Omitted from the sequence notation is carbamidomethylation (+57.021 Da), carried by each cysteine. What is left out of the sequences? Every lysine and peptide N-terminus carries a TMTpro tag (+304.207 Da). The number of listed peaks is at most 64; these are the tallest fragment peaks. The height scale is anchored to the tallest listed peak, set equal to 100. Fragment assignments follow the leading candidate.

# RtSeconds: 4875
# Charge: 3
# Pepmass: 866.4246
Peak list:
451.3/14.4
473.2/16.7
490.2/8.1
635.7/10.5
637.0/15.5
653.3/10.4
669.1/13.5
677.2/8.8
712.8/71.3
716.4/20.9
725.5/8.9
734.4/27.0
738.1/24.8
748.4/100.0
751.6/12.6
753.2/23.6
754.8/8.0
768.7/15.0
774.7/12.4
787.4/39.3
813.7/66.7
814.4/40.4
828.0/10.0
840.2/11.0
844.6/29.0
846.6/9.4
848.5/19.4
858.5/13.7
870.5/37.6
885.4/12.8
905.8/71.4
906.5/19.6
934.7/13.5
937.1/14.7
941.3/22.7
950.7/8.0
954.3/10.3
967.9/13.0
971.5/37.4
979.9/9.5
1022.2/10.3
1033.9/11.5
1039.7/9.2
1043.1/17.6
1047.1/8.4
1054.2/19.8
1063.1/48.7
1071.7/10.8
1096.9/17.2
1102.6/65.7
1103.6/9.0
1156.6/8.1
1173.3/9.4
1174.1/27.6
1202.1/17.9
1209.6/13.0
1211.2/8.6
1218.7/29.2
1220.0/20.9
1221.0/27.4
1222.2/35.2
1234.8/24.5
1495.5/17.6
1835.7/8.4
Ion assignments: 748.4 = b11^2+; 905.8 = b14^2+; 712.8 = b10^2+; 813.7 = b12^2+; 1102.6 = y10; 1063.1 = b17^2+; 787.4 = y7; 870.5 = b13^2+; 971.5 = y9; 734.4 = a4; 753.2 = y14^2+; 941.3 = b15^2+; 716.4 = y6; 1054.2 = y19^2+ or b17-18^2+; 1495.5 = b11; 473.2 = y4 or b2-18; 858.5 = y8; 1103.6 = y10 M+1; 677.2 = b9^2+; 1835.7 = y17
Ranking:
- ADRDESS[+27.9949]PYAAMLAAQDVAQR, uncertain, 60%
- ADRDES[+27.9949]SPYAAMLAAQDVAQR, outside chance, 30%
Positional isomers that this scan does not fully resolve.
Neutral mass: 2596.252 Da

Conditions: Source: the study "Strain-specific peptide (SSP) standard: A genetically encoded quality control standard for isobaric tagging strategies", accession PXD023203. In terms of species, the sample is from Mus musculus. A TMTpro 16-plex reference sample built from liver proteomes of eight genetically divergent mouse strains serves as a standard to measure reporter-ion interference, using peptides carrying strain-specific missense variants. The same mixed standard was injected in triplicate with three acquisition methods (high-resolution MS2, SPS-MS3, real-time-search MS3), each with and without FAIMS ion mobility. Experimental condition: material: liver; mixed channels: liver from 8 mouse strains (129S1/SvImJ, A/J, C57BL/6J, CAST/EiJ, NOD/ShiLtJ, NZO/HlLtJ, PWK/PhJ, WSB/EiJ). Protein digestion was performed with trypsin. Peptides were fragmented with CID and the spectra were recorded on Orbitrap Eclipse. Fragment masses are of low resolution, good to about 0.5 m/z.